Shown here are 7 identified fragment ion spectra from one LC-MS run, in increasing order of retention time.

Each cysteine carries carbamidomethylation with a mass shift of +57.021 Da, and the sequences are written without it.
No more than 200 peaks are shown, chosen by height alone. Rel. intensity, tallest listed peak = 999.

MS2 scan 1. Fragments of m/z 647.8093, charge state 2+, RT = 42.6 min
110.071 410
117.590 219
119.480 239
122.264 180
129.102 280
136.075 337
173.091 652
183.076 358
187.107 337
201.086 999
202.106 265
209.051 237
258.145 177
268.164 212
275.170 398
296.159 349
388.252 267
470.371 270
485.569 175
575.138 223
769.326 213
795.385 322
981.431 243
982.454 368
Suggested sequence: EAIADYDEIQK [90%]
Precursor error: -3.7 ppm | Backbone bonds with an ion: 4 of 10
Annotated peaks: 129.102: y1-H2O; 136.075: Y immonium; 173.091: a2; 183.076: b2-H2O; 201.086: b2; 258.145: y2-NH3; 275.170: y2; 296.159: b3-H2O; 388.252: y3; 795.385: y6

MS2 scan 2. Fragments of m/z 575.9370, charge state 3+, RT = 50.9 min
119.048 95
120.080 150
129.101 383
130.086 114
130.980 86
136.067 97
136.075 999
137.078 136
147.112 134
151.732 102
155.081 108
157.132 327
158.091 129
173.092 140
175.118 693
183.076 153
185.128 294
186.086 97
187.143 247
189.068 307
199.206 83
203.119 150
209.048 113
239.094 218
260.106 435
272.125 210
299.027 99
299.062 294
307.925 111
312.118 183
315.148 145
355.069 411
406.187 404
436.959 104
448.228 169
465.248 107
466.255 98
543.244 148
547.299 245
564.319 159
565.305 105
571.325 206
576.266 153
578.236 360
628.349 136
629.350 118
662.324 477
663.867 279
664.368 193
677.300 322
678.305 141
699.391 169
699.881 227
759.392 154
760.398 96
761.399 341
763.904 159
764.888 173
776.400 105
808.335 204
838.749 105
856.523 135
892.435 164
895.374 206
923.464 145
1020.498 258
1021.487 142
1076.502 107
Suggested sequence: LAVGQAQYSMVCNER [90%]
Precursor error: -4.8 ppm | Backbone bonds with an ion: 6 of 14
Annotated peaks: 136.075: Y immonium; 137.078: Y immonium isotope; 157.132: a2; 158.091: y1-NH3; 175.118: y1; 185.128: b2; 578.236: y4; 677.300: y5; 678.305: y5 isotope; 808.335: y6; 895.374: y7

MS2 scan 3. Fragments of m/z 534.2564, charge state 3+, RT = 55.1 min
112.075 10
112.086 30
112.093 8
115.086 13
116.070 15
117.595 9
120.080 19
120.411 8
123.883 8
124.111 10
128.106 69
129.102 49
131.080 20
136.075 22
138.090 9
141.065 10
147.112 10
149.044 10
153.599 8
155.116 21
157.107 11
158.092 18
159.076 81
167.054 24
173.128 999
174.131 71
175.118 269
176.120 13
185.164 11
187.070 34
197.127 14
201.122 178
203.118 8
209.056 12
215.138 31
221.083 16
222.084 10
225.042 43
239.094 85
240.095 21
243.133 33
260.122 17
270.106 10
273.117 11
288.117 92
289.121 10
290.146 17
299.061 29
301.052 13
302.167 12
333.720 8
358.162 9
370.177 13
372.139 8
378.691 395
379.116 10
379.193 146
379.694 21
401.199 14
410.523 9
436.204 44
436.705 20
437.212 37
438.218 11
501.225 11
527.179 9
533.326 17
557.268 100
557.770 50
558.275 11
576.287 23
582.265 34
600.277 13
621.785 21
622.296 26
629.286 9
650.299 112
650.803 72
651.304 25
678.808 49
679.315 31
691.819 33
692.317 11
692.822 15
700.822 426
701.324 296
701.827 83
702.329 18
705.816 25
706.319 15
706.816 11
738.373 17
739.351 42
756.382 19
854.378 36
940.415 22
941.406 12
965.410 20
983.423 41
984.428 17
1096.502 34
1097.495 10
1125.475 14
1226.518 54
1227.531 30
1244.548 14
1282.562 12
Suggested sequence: TVTGELEDYRFDR [99%]
Precursor error: -3.4 ppm | Backbone bonds with an ion: 8 of 12
Annotated peaks: 112.086: R-NH3 immonium; 120.080: F immonium; 131.080: internal TG-CO; 136.075: Y immonium; 141.065: internal TG-H2O; 157.107: y1-H2O; 158.092: y1-NH3; 159.076: internal TG; 173.128: a2; 174.131: a2 isotope; 175.118: y1; 176.120: y1 isotope; 187.070: internal GE; 201.122: b2; 215.138: internal EL-CO; 243.133: internal EL; 270.106: internal TGE-H2O; 273.117: y2-NH3; 288.117: internal TGE; 289.121: internal TGE isotope; 290.146: y2; 302.167: b3; 358.162: internal LED; 370.177: y5-NH3^2+; 378.691: y5^2+; 379.193: y5^2+ isotope; 379.694: y5^2+ 2nd isotope; 401.199: internal TGEL; 436.204: y6^2+; 436.705: y6^2+ isotope; 557.268: y8^2+; 557.770: y8^2+ isotope; 558.275: y8^2+ 2nd isotope; 576.287: y4-NH3; 582.265: internal DYRF; 621.785: y9^2+; 650.299: y10^2+; 650.803: y10^2+ isotope; 651.304: y10^2+ 2nd isotope; 691.819: y11-H2O^2+; 692.317: y11-H2O^2+ isotope; 692.822: y11-H2O^2+ 2nd isotope; 700.822: y11^2+; 701.324: y11^2+ isotope; 701.827: y11^2+ 2nd isotope; 702.329: y11^2+ 3rd isotope; 739.351: y5-NH3; 756.382: y5; 854.378: y6-NH3; 983.423: y7-NH3; 984.428: y7-NH3 isotope; 1096.502: y8-NH3; 1282.562: y10-NH3

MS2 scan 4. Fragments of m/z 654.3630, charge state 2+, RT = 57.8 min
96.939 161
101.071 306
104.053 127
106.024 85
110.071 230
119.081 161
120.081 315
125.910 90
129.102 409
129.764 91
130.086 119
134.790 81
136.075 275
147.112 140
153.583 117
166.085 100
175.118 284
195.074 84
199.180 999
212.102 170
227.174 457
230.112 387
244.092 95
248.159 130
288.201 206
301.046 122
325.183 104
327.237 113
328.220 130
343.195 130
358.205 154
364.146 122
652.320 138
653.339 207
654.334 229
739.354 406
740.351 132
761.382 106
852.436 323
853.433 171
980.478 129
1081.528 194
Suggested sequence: LLTQLSEFQTK [99%]
Precursor error: -1.4 ppm | Backbone bonds with an ion: 7 of 10
Annotated peaks: 101.071: Q immonium; 120.081: F immonium; 129.102: y1-H2O; 130.086: y1-NH3; 147.112: y1; 199.180: a2; 212.102: internal TQ-H2O; 227.174: b2; 230.112: internal TQ; 248.159: y2; 325.183: internal LTQ-H2O; 328.220: b3; 343.195: internal LTQ; 358.205: y3-H2O; 364.146: internal SEF; 652.320: y5; 739.354: y6; 740.351: y6 isotope; 852.436: y7; 853.433: y7 isotope; 1081.528: y9

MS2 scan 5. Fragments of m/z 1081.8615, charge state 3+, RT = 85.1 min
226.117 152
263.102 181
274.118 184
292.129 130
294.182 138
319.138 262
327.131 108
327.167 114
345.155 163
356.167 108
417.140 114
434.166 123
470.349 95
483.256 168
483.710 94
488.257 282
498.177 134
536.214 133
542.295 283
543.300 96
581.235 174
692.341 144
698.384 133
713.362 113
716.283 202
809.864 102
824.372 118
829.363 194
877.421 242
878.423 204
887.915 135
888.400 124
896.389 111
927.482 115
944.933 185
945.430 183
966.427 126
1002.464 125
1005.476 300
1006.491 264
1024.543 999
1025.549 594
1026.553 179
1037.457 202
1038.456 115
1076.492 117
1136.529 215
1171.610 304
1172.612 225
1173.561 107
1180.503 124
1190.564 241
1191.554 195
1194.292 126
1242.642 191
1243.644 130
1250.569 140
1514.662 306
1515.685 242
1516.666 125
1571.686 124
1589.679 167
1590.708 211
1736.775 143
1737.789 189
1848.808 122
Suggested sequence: FAHNMDLHAVNGPGGGAGANLAFPGATGVFTFK [99%]
Precursor error: -2.9 ppm | Backbone bonds with an ion: 16 of 32
Annotated peaks: 226.117: internal PGA; 292.129: b5-H2O^2+; 294.182: y2; 327.167: internal PGAT; 356.167: b3; 483.256: internal PGATGV; 483.710: b8^2+; 498.177: internal HNMD; 542.295: y4; 543.300: y4 isotope; 698.384: y6; 716.283: b6; 829.363: b7; 887.915: b19^2+; 927.482: y9; 944.933: b20^2+; 945.430: b20^2+ isotope; 966.427: b8; 1024.543: y10; 1025.549: y10 isotope; 1026.553: y10 2nd isotope; 1037.457: b9; 1038.456: b9 isotope; 1136.529: b10; 1171.610: y11; 1172.612: y11 isotope; 1242.642: y12; 1243.644: y12 isotope; 1250.569: b11

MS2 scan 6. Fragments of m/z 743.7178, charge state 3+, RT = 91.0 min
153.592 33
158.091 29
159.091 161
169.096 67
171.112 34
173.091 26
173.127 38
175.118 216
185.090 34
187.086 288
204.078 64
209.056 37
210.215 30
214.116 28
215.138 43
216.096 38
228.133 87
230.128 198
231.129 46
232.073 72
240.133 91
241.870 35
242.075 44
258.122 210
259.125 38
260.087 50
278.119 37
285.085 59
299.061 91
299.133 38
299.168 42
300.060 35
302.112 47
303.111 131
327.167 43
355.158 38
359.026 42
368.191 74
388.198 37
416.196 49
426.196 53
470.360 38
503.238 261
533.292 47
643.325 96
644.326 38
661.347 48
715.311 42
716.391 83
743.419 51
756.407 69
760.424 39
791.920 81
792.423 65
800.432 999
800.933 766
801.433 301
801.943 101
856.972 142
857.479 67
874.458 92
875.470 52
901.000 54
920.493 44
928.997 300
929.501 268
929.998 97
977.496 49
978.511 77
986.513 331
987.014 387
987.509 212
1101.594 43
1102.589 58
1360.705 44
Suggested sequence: AWDGSLPAAQSGASLMEILRR [90%]
Precursor error: -2.5 ppm | Backbone bonds with an ion: 6 of 20
Annotated peaks: 158.091: y1-NH3; 159.091: W immonium; 169.096: internal PA; 175.118: y1; 216.096: internal QS; 230.128: a2; 231.129: a2 isotope; 240.133: internal PAA; 242.075: internal DGS-H2O; 258.122: b2; 259.125: b2 isotope; 260.087: internal DGS; 302.112: internal WD; 368.191: internal PAAQ; 716.391: y13^2+; 791.920: y15-NH3^2+; 792.423: y15-NH3^2+ isotope; 800.432: y15^2+; 800.933: y15^2+ isotope; 801.433: y15^2+ 2nd isotope; 856.972: y16^2+; 857.479: y16^2+ isotope; 920.493: y18-NH3^2+; 928.997: y18^2+; 929.501: y18^2+ isotope; 929.998: y18^2+ 2nd isotope; 986.513: y19^2+; 987.014: y19^2+ isotope; 987.509: y19^2+ 2nd isotope

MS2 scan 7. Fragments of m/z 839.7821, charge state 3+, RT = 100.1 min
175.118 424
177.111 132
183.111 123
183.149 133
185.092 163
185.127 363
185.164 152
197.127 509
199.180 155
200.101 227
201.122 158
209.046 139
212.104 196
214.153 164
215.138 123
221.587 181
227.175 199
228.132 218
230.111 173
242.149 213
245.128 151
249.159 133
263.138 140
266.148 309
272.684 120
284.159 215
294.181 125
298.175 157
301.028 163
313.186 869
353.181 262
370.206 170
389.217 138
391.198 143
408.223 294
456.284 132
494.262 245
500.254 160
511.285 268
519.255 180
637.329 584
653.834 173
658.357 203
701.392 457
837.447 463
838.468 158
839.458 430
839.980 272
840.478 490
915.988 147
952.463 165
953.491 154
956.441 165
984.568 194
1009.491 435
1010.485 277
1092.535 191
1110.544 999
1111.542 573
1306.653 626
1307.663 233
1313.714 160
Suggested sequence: LAQIQFPSVLNPVTGDSLTQNFK [99%]
Precursor error: -1.2 ppm | Backbone bonds with an ion: 11 of 22
Annotated peaks: 183.111: internal VT-H2O; 185.092: internal PS; 185.127: b2; 197.127: internal PV; 200.101: internal AQ; 201.122: internal VT; 212.104: internal NP; 214.153: internal QI-CO; 215.138: internal LT; 228.132: internal LN; 230.111: internal TQ; 242.149: internal QI; 245.128: internal FP; 266.148: internal PSV-H2O; 284.159: internal PSV; 294.181: y2; 298.175: internal PVT; 313.186: b3; 370.206: internal QIQ; 389.217: internal IQF; 391.198: y3-NH3; 408.223: y3; 511.285: internal PSVLN; 519.255: y4-NH3; 637.329: y5; 653.834: y12^2+; 701.392: b6; 837.447: y7; 952.463: y8; 1009.491: y9; 1092.535: y10-H2O; 1110.544: y10; 1111.542: y10 isotope; 1306.653: y12; 1307.663: y12 isotope

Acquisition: Sample source (organism): Nitrospira moscoviensis. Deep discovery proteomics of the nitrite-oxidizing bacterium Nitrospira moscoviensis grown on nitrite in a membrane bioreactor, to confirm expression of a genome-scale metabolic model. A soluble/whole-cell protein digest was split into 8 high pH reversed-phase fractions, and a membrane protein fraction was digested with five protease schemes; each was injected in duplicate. Sample conditions: run type: fraction series; strain: M-1; genome: NZ_CP011801.1; material: cells; medium: NOB mineral salts medium with nitrite; setting: membrane bioreactor, steady state; extract: soluble protein fraction, high pH reversed-phase fractionated; fraction: high pH fraction 8. enzyme=trypsin. Tandem mass spectra were obtained on Q Exactive.